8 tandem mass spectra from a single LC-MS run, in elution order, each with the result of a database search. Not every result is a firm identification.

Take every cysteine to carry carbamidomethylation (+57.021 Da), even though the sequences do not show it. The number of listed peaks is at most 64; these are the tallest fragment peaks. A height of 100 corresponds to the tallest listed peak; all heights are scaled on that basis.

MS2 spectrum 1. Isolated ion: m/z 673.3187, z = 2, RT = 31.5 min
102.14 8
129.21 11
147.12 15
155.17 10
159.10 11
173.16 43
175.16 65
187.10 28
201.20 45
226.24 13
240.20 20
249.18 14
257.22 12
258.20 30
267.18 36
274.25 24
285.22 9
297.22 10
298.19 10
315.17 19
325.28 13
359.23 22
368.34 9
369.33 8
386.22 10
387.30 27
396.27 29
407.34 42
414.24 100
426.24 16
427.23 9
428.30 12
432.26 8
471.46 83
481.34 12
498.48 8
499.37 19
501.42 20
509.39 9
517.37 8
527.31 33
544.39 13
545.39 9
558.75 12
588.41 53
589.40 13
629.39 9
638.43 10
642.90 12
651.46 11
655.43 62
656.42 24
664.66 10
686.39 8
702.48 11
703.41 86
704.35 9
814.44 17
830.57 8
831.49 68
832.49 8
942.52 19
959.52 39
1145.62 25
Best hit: AEGEQQN[Deamidated]SNLVR (good, 85%) / AEGEQQNSN[Deamidated]LVR (speculative, 10%)
The fragments leave the site open.
Fragment assignments (best match): 175.16 y1+ +R | 274.25 y2+ +V | 501.42 y4+ +NL | 588.41 y5+ +S | 703.41 y6+ +N[Deamidated] | 831.49 y7+ +Q | 959.52 y8+ +Q | 1145.62 y10+ +GE | 201.20 b2+ +AE | 258.20 b3+ +G | 257.22 y2-NH3+ | 686.39 y6-NH3+ | 814.44 y7-NH3+ | 471.46 y8-H2O++ | 240.20 b3-H2O+ | 173.16 a2+ | 359.23 a4+ | 387.30 y3+ or b4+ | 664.66 precursor-H2O++ | 589.40 y5+ isotope | 704.35 y6+ isotope | 832.49 y7+ isotope

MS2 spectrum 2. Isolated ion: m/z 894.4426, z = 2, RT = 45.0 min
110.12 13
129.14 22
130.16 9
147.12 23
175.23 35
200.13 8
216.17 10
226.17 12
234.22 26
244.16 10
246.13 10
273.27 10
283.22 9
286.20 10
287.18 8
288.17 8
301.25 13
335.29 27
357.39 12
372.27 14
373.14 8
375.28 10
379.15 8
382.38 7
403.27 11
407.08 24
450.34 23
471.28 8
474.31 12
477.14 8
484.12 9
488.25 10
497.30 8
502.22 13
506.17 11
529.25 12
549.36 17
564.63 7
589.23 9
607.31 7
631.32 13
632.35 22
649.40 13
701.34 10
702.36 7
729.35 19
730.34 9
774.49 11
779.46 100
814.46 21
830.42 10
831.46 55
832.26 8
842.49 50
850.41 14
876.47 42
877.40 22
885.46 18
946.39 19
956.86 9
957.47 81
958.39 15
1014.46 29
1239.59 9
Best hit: RENESLLN[Deamidated]GPQVDTSK (firm, 99%)
Fragment assignments: 147.12 y1+ +K | 234.22 y2+ +S | 335.29 y3+ +T | 450.34 y4+ +D | 549.36 y5+ +V | 774.49 y7+ +PQ | 831.46 y8+ +G | 946.39 y9+ +N[Deamidated] | 286.20 b2+ +RE | 529.25 b4+ +NE | 729.35 b6+ +SL | 842.49 b7+ +L | 957.47 b8+ +N[Deamidated] | 1014.46 b9+ +G | 1239.59 b11+ +PQ | 216.17 y2-H2O+ | 382.38 b3-H2O+ | 372.27 a3+ | 701.34 a6+ | 129.14 a1+ or y1-H2O+ | 814.46 a7+ or y8-NH3+ | 885.46 precursor-H2O++ | 730.34 b6+ isotope | 832.26 y8+ isotope | 958.39 b8+ isotope

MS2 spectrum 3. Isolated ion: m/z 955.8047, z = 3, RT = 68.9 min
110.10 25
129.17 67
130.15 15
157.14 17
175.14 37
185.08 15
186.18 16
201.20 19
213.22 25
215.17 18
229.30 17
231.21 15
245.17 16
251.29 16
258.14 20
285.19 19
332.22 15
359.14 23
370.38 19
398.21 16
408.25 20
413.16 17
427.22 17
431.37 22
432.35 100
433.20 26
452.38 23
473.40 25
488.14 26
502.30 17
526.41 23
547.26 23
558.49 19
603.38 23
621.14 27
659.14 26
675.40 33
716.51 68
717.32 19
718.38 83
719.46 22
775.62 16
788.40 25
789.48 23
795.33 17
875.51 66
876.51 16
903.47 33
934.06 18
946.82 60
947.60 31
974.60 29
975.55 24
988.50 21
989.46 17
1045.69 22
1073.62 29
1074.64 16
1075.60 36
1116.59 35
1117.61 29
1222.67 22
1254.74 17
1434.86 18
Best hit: RPVYSN[Deamidated]GQAVKDDPDFSISLGADGISR (good, 95%)
Fragment assignments: 175.14 y1+ +R | 432.35 y4+ +GIS | 547.26 y5+ +D | 675.40 y7+ +GA | 788.40 y8+ +L | 875.51 y9+ +S | 988.50 y10+ +I | 1075.60 y11+ +S | 1222.67 y12+ +F | 1434.86 y14+ +PD | 775.62 y15++ +D | 946.82 y18++ +VKD | 603.38 b5+ | 718.38 b6+ +N[Deamidated] | 903.47 b8+ +GQ | 452.38 b8++ | 974.60 b9+ +A | 1073.62 b10+ +V | 659.14 b12++ +KD | 716.51 b13++ +D | 157.14 y1-H2O+ | 245.17 y2-NH3+ | 129.17 a1+ | 433.20 y4+ isotope | 719.46 b6+ isotope | 876.51 y9+ isotope

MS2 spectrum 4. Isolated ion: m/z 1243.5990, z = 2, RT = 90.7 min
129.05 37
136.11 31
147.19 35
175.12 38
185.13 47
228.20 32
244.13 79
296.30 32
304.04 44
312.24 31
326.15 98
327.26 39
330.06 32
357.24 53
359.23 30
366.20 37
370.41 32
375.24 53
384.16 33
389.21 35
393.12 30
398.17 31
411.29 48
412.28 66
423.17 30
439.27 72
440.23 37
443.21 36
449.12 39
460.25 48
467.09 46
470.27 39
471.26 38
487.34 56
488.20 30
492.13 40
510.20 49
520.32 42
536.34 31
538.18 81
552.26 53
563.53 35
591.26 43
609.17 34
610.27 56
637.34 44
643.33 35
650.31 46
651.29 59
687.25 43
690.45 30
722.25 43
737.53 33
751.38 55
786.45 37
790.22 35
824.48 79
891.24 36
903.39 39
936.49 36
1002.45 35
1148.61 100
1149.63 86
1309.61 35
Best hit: LAN[Deamidated]GMYAVDLGACPGGWTYQLVK as its M+1 isotope (fair, 75%)
Fragment assignments: 147.19 y1+ +K | 359.23 y3+ +LV | 487.34 y4+ +Q | 650.31 y5+ +Y | 751.38 y6+ +T | 1148.61 y10+ | 690.45 y12++ +AC | 185.13 b2+ +LA | 357.24 b4+ +N[Deamidated]G | 488.20 b5+ +M | 651.29 b6+ +Y | 722.25 b7+ +A | 936.49 b9+ +VD | 228.20 y2-H2O+ | 136.11 Imm-Y | 1149.63 y10+ isotope

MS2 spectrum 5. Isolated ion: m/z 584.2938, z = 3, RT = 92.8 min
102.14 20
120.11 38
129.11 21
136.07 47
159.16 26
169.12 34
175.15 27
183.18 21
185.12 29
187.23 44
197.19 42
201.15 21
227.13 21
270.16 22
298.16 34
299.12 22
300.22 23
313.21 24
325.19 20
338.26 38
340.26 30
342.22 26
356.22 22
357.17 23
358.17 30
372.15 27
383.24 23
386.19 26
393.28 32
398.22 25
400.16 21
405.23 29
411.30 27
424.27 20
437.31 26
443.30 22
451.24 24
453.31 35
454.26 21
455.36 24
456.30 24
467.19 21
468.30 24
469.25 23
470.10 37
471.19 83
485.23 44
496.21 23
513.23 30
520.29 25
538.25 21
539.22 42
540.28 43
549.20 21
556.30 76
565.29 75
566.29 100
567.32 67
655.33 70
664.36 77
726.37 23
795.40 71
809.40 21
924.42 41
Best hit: [Delta:H(2)C(2)]-VATLEDATEMVNLYR (fair, 80%)
Fragment assignments: 175.15 y1+ +R | 338.26 y2+ +Y | 451.24 y3+ +L | 565.29 y4+ +N | 664.36 y5+ +V | 795.40 y6+ +M | 398.22 y6++ | 924.42 y7+ +E | 513.23 y8++ +T | 197.19 b2+ +[Delta:H(2)C(2)]-VA | 298.16 b3+ +T | 411.30 b4+ +L | 540.28 b5+ +E | 655.33 b6+ +D | 726.37 b7+ +A | 393.28 b4-H2O+ | 809.40 b8-H2O+ | 405.23 b8-H2O++ | 169.12 a2+ | 270.16 a3+ | 383.24 a4+ | 136.07 Imm-Y

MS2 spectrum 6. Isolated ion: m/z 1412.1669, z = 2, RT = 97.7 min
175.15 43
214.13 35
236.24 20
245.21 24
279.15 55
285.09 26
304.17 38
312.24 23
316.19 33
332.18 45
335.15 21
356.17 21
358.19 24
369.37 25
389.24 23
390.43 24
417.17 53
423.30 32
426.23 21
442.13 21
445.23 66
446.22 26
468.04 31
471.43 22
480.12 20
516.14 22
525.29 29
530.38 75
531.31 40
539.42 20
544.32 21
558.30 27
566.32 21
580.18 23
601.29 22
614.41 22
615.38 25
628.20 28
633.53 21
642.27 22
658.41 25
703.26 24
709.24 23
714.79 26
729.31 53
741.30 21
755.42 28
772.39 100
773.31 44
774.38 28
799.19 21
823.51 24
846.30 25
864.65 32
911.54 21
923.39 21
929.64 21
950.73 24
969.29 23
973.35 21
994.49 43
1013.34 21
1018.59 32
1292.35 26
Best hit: LSDEIGSGVDVAICDTGDM[Oxidation]VNQLIER as its M+1 isotope (good, 90%)
Organism: Salmonella phage
Fragment assignments: 175.15 y1+ +R | 304.17 y2+ +E | 417.17 y3+ +I | 530.38 y4+ +L | 658.41 y5+ +Q | 772.39 y6+ +N | 1018.59 y8+ +M[Oxidation]V | 316.19 b3+ +LSD | 445.23 b4+ +E | 558.30 b5+ +I | 615.38 b6+ +G | 973.35 b10+ | 755.42 y6-NH3+ | 741.30 b8-H2O+ | 446.22 b4+ isotope | 773.31 y6+ isotope

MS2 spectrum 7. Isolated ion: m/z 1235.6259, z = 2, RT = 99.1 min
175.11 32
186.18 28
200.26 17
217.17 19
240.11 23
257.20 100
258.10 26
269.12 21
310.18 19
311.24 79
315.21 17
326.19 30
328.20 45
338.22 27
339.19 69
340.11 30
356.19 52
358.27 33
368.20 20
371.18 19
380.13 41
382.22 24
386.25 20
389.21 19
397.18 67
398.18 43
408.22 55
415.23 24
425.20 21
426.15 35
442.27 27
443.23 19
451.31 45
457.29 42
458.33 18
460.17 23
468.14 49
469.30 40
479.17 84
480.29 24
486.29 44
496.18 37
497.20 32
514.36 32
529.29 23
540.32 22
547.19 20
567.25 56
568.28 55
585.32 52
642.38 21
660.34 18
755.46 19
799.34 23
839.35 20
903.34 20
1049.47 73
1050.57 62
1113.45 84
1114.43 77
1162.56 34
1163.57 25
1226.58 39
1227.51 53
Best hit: QGAVSAAPFGSASILPISW[Dioxidation]M[Oxidation]YIR (good, 90%)
Fragment assignments: 175.11 y1+ +R | 451.31 y3+ +YI | 903.34 y6+ +SW[Dioxidation]M[Oxidation] | 186.18 b2+ +QG | 257.20 b3+ +A | 356.19 b4+ +V | 443.23 b5+ +S | 514.36 b6+ +A | 585.32 b7+ +A | 799.34 y5-NH3+ | 240.11 b3-NH3+ | 338.22 b4-H2O+ | 339.19 b4-NH3+ | 425.20 b5-H2O+ | 496.18 b6-H2O+ | 567.25 b7-H2O+ | 328.20 a4+ | 415.23 a5+ | 486.29 a6+

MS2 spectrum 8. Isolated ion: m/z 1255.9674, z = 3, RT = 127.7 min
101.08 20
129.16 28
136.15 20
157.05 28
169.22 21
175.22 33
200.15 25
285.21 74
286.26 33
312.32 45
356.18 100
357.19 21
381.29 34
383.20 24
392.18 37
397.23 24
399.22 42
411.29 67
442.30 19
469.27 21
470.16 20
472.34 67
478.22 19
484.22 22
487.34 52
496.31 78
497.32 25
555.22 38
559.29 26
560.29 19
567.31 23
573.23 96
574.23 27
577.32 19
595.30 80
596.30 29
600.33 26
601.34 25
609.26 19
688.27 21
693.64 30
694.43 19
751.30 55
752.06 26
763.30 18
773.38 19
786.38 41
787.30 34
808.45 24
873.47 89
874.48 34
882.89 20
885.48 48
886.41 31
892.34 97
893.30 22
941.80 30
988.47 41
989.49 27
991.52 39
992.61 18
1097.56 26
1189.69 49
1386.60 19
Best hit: GVQAMLDAVIDYLPSPVDVPAIN[Deamidated]GILDDGKDTPAER (tentative, 40%)
Fragment assignments: 175.22 y1+ +R | 472.34 y4+ +PAE | 573.23 y5+ +T | 688.27 y6+ +D | 873.47 y8+ +GK | 988.47 y9+ +D | 1386.60 y13+ | 941.80 y18++ | 157.05 b2+ +GV | 285.21 b3+ +Q | 356.18 b4+ +A | 487.34 b5+ +M | 600.33 b6+ +L | 786.38 b8+ +DA | 885.48 b9+ +V | 469.27 b5-H2O+ | 129.16 a2+ | 136.15 Imm-Y | 574.23 y5+ isotope | 874.48 y8+ isotope | 886.41 b9+ isotope | 989.49 y9+ isotope

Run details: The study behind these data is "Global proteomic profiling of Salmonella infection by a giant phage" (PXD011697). Taxon: Salmonella phage SPN3US. The sample: material: cells; medium: M9CA medium with glucose. The sample was digested using trypsin. Instrument for these spectra: Orbitrap Fusion Lumos. Fragment tolerance: 0.5 m/z.